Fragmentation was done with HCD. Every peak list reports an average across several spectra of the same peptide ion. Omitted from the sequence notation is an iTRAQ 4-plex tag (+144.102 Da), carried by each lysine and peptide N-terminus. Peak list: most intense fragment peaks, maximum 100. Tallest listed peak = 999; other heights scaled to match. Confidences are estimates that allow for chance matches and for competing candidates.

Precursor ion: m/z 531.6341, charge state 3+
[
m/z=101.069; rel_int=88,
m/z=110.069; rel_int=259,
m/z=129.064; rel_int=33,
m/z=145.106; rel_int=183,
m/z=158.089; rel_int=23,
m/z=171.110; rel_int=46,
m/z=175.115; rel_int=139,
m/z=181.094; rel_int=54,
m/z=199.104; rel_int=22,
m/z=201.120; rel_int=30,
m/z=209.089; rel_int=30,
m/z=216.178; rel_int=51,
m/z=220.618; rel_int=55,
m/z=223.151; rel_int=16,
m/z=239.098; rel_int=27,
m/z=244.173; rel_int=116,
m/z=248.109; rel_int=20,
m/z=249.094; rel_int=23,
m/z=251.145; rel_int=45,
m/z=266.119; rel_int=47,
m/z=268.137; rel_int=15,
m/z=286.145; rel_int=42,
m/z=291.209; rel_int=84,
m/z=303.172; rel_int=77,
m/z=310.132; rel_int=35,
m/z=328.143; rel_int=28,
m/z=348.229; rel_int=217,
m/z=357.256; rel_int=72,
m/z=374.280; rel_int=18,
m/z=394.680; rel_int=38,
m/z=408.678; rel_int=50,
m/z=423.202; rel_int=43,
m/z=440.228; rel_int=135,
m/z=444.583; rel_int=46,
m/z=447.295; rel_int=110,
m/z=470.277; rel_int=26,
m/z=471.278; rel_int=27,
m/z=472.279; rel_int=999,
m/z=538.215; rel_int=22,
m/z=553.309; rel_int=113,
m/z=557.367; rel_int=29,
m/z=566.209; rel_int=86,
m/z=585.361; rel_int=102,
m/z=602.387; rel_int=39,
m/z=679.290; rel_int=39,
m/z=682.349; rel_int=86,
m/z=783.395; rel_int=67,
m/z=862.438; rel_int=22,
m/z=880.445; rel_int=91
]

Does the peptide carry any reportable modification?
No reportable modification.

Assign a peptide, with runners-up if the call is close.
VLDIQPTEIHQR
P(correct): 0.99

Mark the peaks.
101.069 -> imm(Q), 110.069 -> imm(H), 145.106 -> tag ion, 158.089 -> y1-NH3, 171.110 -> int. PT-CO, 175.115 -> y1, 181.094 -> int. PT-H2O, 199.104 -> int. PT, 216.178 -> a1, 220.618 -> y3^2+, 223.151 -> int. IH-CO, 244.173 -> b1, 251.145 -> int. IH, 266.119 -> int. HQ, 286.145 -> y2-NH3, 303.172 -> y2, 310.132 -> int. PTE-H2O, 328.143 -> int. PTE, 357.256 -> b2, 423.202 -> y3-NH3, 440.228 -> y3, 472.279 -> b3, 553.309 -> y4, 557.367 -> a4, 585.361 -> b4, 682.349 -> y5, 783.395 -> y6, 862.438 -> y7-H2O, 880.445 -> y7

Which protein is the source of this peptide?
Fructose-1,6-bisphosphatase 1, chloroplastic (CFBP1, P25851), residues 387 to 398.

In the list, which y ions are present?
y1, y2, y3, y4, y5, y6 and y7.